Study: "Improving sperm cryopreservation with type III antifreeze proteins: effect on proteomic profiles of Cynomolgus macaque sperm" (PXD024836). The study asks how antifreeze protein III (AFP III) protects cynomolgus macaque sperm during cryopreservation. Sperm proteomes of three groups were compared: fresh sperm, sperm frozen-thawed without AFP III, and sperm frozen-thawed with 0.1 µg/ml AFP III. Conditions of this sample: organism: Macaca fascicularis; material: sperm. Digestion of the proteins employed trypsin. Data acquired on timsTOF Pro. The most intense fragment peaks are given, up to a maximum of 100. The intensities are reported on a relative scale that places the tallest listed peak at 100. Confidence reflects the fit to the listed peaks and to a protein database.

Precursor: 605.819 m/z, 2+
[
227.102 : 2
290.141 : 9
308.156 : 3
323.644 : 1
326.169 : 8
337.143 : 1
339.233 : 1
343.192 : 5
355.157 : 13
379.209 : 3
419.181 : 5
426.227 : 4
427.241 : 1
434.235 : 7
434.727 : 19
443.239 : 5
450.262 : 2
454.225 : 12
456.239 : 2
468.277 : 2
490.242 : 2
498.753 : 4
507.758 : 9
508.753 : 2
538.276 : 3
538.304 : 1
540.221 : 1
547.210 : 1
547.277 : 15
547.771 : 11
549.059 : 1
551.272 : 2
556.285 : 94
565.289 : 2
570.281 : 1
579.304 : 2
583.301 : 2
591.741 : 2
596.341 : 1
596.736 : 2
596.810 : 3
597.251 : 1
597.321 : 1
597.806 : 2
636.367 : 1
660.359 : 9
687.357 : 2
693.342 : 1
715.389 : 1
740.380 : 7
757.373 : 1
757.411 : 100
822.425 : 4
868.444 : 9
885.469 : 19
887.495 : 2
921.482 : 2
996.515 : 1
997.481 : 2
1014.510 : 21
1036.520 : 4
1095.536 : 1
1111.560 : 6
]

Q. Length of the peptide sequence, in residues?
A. 10 residues.

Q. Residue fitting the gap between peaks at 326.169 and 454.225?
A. With a residue mass of 128.059, glutamine (Q) matches the gap of 128.056.

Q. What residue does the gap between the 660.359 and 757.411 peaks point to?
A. The distance between the peaks is 97.052, which fits the residue mass of proline (P), 97.053.

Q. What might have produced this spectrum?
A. {"DPLQPIKEDR": "confident"}

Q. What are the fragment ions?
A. 290.14 -> y2 | 308.16 -> b3-H2O | 326.17 -> b3 | 339.23 -> int(PIK) | 379.21 -> y6++ | 419.18 -> y3 | 426.23 -> a4 | 434.24 -> y7-H2O++ | 434.73 -> y7-NH3++ | 443.24 -> y7++ | 454.23 -> b4 | 468.28 -> int(PIKE) | 547.28 -> y4 | 551.27 -> b5 | 583.30 -> int(PIKED) | 596.81 -> parent-H2O++ | 660.36 -> y5 | 740.38 -> y6-NH3 | 757.41 -> y6 | 868.44 -> y7-NH3 | 885.47 -> y7 | 921.48 -> b8 | 1036.52 -> b9

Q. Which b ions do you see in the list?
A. b3, b4, b5, b8 and b9.

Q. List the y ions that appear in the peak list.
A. y2, y3, y4, y5, y6 and y7.

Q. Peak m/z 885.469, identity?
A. That peak, m/z 885.469, is y7: the last 7 residues (QPIKEDR), charge 1+.